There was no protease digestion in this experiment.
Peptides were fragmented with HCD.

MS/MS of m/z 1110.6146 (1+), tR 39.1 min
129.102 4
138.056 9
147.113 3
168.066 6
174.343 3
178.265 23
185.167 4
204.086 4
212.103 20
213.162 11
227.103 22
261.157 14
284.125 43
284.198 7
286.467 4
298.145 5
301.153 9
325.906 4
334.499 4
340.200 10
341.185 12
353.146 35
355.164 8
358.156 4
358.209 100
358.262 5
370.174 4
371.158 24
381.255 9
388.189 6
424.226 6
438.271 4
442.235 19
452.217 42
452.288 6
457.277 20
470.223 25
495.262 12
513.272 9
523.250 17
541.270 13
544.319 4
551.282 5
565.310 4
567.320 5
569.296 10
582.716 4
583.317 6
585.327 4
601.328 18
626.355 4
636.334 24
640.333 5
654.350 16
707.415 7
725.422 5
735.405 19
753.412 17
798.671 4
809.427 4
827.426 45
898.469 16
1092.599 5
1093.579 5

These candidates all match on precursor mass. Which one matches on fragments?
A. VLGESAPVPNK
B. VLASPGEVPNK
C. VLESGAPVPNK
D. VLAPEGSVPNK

D.

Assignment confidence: very high
Marked peaks: 358.209 = y3, 827.426 = y8, 284.125 = int. PEG, 470.223 = int. PEGSV, 371.158 = int. PEGS, 636.334 = b7-H2O, 227.103 = int. PE, 212.103 = int. PN, 457.277 = y4, 735.405 = b8-H2O, 601.328 = y6, 753.412 = b8, 654.350 = b7, 898.469 = y9, 261.157 = y2, 341.185 = int. GSVP, 213.162 = b2, 340.200 = y3-H2O, 381.255 = b4, 355.164 = int. APEG, 284.198 = b3, 583.317 = y6-H2O, 725.422 = a8, 567.320 = b6, 1093.579 = precursor-NH3, 1092.599 = precursor-H2O, 544.319 = y5, 626.355 = a7, 809.427 = y8-H2O, 129.102 = y1-H2O, 185.167 = a2, 147.113 = y1